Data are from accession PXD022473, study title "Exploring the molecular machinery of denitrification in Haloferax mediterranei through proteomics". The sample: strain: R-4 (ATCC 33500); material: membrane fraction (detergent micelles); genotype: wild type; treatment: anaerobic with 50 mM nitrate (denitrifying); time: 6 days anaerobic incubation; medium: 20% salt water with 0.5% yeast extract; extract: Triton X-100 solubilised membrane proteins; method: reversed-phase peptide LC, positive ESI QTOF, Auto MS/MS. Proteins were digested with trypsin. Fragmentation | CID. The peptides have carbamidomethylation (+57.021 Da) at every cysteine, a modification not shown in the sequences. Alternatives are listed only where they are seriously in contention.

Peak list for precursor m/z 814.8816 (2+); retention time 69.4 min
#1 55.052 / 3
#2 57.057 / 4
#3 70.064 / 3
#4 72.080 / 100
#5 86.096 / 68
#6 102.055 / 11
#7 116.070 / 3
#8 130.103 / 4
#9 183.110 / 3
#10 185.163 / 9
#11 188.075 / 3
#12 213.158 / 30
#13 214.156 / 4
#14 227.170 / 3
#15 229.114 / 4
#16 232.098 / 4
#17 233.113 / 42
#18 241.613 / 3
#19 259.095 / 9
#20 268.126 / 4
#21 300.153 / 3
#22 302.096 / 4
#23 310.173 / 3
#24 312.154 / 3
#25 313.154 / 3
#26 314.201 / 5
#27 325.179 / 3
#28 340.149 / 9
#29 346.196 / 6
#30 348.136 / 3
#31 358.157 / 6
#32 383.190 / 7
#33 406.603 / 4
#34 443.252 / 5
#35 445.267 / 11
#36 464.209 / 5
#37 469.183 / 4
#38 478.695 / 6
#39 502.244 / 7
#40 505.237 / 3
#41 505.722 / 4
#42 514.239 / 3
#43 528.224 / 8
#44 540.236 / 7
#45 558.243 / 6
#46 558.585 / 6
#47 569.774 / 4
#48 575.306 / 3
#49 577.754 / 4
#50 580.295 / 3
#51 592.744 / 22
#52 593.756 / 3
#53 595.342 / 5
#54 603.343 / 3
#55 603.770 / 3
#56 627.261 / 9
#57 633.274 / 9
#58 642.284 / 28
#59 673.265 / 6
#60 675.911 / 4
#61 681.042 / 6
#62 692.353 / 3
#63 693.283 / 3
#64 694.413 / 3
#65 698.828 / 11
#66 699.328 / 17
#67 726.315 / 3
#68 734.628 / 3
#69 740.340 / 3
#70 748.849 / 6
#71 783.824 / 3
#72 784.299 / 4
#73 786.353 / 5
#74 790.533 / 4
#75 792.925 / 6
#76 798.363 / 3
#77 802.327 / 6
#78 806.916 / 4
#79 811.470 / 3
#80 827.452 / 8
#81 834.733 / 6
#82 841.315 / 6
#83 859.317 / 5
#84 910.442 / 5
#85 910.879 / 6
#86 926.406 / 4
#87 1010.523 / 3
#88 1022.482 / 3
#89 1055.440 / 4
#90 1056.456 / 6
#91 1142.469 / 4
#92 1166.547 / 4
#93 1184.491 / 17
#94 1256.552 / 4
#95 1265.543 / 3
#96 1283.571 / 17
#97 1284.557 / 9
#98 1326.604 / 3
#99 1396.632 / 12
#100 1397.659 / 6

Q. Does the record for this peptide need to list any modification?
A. No, none to report.

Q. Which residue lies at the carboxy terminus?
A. D, aspartate.

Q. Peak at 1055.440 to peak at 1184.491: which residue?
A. The distance between the peaks is 129.051, which fits the residue mass of glutamate (E), 129.043.

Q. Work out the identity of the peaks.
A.
233.113  y2
346.196  y3
445.267  y4
827.452  y8
259.095  b2
358.157  b3
558.243  b5
673.265  b6
859.317  b8
1055.440  b10
1184.491  b11
1283.571  b12
1396.632  b13
340.149  b3-H2O
540.236  b5-H2O
784.299  b7-H2O
841.315  b8-H2O
1265.543  b12-H2O
102.055  a1
185.163  int VI-CO
213.158  int VI
300.153  int VEA
302.096  int DEG
383.190  int EGPV
70.064  imm P
72.080  imm V
86.096  imm L/I

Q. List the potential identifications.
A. EEVEADEGPVEVIVD, probability 99%